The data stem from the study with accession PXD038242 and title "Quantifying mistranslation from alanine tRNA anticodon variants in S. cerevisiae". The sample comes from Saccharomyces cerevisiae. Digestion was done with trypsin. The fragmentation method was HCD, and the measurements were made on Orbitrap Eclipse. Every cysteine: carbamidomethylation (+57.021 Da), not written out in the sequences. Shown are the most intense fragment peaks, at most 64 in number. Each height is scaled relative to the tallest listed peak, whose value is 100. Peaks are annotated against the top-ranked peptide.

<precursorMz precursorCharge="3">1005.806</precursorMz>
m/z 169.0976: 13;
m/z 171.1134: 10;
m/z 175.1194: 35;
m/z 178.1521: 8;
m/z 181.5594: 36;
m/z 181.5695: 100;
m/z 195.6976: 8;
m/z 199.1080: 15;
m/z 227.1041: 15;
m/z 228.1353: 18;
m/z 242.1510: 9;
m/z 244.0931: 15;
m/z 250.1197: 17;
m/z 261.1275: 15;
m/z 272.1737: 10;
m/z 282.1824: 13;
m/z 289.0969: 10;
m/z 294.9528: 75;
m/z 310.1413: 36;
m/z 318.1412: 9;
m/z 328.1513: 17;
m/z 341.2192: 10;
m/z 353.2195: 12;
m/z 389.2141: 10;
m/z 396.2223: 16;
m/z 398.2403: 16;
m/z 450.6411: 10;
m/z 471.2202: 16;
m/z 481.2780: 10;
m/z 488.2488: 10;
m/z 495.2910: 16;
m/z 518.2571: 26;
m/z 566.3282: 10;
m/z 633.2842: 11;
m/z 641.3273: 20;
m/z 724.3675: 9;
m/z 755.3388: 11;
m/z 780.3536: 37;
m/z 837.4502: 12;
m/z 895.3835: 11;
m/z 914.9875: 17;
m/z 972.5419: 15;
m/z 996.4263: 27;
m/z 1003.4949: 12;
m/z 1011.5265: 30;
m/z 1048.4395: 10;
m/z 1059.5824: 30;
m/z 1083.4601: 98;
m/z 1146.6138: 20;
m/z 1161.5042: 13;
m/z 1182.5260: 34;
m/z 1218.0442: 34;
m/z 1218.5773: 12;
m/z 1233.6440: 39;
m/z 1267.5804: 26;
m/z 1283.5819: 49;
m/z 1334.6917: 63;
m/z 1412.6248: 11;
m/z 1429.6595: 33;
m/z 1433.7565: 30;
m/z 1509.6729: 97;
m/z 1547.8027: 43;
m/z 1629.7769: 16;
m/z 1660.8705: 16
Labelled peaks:
- y1, 175.12
- y3, 389.21
- y4, 518.26
- y5, 633.28
- y6, 780.35
- y7, 895.38
- y8, 996.43
- y9, 1083.46
- y10, 1182.53
- y11, 1283.58
- y12, 1412.62
- y13, 1509.67
- y13++, 755.34
- b2, 244.09
- b4, 471.22
- b5, 641.33
- b6-H2O, 724.37
- b7-H2O, 837.45
- int. PET-H2O, 310.14
- int. PET, 328.15
- int. GK(ac)K(ac), 398.24
Candidate: DQGK(ac)K(ac)TIM(ox)INYNPETVSTDFDEVDR 90%
Modifications: acetylation on K4, acetylation on K5 and oxidation on M8 | Elemental formula: C128H199N33O49S | Calculated mass: 3014.3815 Da | Intensity explained: 39% | Bonds covered: 15 of 24 | Protein match: Carbamoyl phosphate synthase arginine-specific large chain (CPA2, P03965) | Location: 610-634 | Species: Saccharomyces cerevisiae | Stretches of unproven order: D1-Q2, G3-K4, T6-N12, V23-D24